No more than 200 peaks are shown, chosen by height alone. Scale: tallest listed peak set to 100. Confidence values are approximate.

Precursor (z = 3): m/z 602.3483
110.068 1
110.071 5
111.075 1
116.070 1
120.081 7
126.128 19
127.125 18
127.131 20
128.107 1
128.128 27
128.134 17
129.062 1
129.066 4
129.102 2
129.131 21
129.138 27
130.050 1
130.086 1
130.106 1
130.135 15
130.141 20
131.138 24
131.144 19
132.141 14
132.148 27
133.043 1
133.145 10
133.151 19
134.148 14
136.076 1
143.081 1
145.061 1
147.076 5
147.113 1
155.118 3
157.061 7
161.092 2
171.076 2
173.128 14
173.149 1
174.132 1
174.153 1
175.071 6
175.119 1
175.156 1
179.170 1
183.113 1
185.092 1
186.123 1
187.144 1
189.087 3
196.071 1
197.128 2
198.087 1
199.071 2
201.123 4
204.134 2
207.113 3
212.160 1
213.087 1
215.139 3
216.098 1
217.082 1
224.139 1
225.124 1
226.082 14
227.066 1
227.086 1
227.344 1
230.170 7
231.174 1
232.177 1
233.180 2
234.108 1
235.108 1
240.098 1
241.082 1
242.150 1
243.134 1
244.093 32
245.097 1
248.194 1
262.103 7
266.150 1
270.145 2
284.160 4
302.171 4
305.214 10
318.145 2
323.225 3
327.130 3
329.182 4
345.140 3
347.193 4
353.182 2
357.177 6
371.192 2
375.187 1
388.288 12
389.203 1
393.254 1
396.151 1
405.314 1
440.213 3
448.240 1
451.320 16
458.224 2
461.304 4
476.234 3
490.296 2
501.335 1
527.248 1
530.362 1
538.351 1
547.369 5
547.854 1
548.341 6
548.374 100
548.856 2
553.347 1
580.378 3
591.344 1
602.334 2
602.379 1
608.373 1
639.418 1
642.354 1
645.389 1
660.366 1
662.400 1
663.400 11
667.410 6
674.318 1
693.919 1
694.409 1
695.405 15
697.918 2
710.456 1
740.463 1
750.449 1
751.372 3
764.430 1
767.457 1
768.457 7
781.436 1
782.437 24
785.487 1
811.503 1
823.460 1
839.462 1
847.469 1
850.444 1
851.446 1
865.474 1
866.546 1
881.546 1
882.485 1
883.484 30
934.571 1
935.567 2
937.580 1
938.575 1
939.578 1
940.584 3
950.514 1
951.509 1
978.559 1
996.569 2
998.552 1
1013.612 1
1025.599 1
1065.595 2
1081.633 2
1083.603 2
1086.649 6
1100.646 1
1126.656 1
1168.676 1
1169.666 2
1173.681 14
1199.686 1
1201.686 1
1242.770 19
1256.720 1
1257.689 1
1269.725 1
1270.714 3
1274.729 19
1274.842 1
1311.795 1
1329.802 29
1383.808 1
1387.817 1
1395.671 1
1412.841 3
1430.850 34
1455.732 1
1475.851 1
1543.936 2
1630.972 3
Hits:
#1 SSSITSFK(tmtpro)DPK(tmtpro) [0.99]
Modified residues: a TMTpro tag on K8 and a TMTpro tag on K11 | Molecular formula: C68[13C]14H135N15[15N]4O25 | Calculated monoisotopic mass: 1804.0228 Da | Explained intensity: 74% | Cleavages seen: 8 of 10 | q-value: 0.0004 | Residues whose order the peaks leave open: F7-K8
Fragment assignments: Imm-F (120.081) | tag reporter (126.128) | tag reporter (127.125) | tag reporter (127.131) | tag reporter (128.128) | tag reporter (128.134) | tag reporter (129.131) | tag reporter (129.138) | tag reporter (130.135) | tag reporter (130.141) | tag reporter (131.138) | tag reporter (131.144) | tag reporter (132.141) | tag reporter (132.148) | tag reporter (133.145) | tag reporter (133.151) | tag reporter (134.148) | a2 (147.076) | b2-H2O (157.061) | int TS-CO (161.092) | int TS-H2O (171.076) | int SI-CO (173.128) | int SI-CO M+1 (174.132) | b2 (175.071) | int SI-H2O (183.113) | int DP-CO (185.092) | int IT-CO (187.144) | int TS (189.087) | int IT-H2O (197.128) | int SI (201.123) | int SF-CO (207.113) | int DP (213.087) | int IT (215.139) | a3 (234.108) | int SF (235.108) | b3-H2O (244.093) | b3-H2O M+1 (245.097) | b3 (262.103) | int SIT-H2O (284.160) | int SIT (302.171) | cleaved tag (305.214) | a4 (347.193) | b4-H2O (357.177) | b4 (375.187) | int SSIT (389.203) | a5 (448.240) | y1 (451.320) | b5-H2O (458.224) | b5 (476.234) | y2-H2O (530.362) | y2 (548.374) | int FK(tmtpro) (580.378) | y3-H2O (645.389) | y3 (663.400) | int SFK(tmtpro) (667.410) | int FK(tmtpro)D (695.405) | int TSFK(tmtpro) (768.457) | int SFK(tmtpro)D (782.437) | y5 (1242.770) | y6-H2O (1311.795) | y6 (1329.802) | y7-H2O (1412.841) | y7 (1430.850) | y8 (1543.936) | y9 (1630.972)

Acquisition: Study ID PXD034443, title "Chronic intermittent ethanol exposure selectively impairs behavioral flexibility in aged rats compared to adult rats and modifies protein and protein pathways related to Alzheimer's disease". Species: Rattus norvegicus. The sample: material: hippocampus; time: young adult (8 weeks old at start); tmt mix: ethanol gavage and water gavage rats; fraction: 5. Digestion protease: trypsin. Measured on Q Exactive HF.